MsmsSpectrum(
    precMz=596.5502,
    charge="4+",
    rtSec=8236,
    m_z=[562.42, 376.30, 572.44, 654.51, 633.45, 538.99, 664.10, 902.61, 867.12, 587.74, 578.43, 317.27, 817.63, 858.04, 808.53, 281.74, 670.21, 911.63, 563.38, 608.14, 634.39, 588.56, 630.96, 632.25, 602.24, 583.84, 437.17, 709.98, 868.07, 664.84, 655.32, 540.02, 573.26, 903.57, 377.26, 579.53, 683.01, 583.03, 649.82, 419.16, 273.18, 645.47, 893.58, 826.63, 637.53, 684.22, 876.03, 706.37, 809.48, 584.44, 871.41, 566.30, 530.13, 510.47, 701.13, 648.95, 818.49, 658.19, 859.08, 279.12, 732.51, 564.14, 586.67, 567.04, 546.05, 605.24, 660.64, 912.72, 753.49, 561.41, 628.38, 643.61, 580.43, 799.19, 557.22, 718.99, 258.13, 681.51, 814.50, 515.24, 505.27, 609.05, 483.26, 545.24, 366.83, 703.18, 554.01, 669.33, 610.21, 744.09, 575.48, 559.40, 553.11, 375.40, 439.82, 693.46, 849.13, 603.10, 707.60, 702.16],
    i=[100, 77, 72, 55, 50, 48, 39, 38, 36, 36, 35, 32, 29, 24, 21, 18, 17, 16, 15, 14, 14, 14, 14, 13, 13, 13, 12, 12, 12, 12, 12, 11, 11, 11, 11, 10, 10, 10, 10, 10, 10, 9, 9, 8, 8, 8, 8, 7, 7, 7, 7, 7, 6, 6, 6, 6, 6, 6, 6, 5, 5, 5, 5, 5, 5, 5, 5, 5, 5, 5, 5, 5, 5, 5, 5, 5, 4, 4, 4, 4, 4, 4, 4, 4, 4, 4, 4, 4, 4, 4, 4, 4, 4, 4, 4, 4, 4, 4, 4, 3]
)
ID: YDSAPATDGSGTALGWTVAWK[+229.1629], 99%
Molecular formula: C105[13C]4H160N25[15N]O34
Precursor mass error: +0.9 ppm
Taxon: Streptomyces avidinii
Observed mass: 2382.172 Da
Peak labels:
279.12	b2
281.74	y2^2
317.27	y3^2
376.30	y1
377.26	y1 isotope
419.16	b4-H2O
437.17	b4
538.99	y7^2
562.42	y2
563.38	y2 isotope
605.24	b6
630.96	y9^2
633.45	y3
634.39	y3 isotope
645.47	b14-H2O^2
654.51	b14^2
683.01	b15^2
706.37	b7
709.98	y11^2
732.51	y4
817.63	b17-H2O^2
826.63	b17^2
867.12	b18-H2O^2
902.61	b19-H2O^2
911.63	b19^2

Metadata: Organism: Homo sapiens. The peptides come from proteins digested with trypsin. Spectra from Orbitrap Fusion, fragmentation method CID. Fragment masses are of low resolution, good to about 0.5 m/z.